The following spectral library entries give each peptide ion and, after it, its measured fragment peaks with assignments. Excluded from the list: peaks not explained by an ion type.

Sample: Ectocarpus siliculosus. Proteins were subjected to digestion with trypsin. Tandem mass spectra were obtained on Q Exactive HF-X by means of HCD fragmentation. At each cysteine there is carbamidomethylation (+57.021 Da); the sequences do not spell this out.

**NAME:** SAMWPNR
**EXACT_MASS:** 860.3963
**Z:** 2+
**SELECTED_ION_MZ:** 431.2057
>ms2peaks
mz 386.215 intensity 100 ann y(3),
mz 104.053 intensity 76 ann imm M,
mz 131.082 intensity 53 ann a(2),
mz 175.120 intensity 53 ann y(1),
mz 159.092 intensity 49 ann imm W,
mz 70.066 intensity 42 ann imm P,
mz 572.294 intensity 40 ann y(4),
mz 159.076 intensity 37 ann b(2),
mz 369.185 intensity 17 ann y(3)-NH3
$$$$
Conf.: highly likely